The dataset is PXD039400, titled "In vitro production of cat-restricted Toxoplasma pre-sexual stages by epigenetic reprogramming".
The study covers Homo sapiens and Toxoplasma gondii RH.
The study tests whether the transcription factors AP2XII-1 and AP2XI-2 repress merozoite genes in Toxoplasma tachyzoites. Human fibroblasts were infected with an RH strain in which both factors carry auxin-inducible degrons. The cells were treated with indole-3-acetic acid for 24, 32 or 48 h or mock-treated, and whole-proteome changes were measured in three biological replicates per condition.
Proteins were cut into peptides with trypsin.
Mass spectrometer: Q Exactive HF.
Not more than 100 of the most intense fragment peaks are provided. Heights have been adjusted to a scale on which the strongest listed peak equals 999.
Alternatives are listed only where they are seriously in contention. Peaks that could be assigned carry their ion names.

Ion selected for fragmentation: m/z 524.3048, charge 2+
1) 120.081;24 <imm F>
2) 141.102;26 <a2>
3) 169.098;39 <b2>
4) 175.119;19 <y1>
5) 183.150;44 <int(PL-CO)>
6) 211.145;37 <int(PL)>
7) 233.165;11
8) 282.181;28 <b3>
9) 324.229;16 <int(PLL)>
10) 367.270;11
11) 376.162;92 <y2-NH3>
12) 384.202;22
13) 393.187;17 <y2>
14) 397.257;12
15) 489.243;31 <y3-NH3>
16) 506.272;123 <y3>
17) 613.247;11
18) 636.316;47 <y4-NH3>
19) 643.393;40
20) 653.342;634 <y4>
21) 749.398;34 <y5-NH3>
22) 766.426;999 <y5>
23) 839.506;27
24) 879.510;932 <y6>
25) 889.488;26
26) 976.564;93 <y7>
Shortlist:
* APLLFLW[Dioxidation]R (90%)
Chemical formula: C52H78N12O11 | Monoisotopic mass: 1046.5913 Da | Precursor error: +3.6 ppm | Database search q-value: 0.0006 | Neutral mass: 1046.595 Da | Residues the ladder does not order: none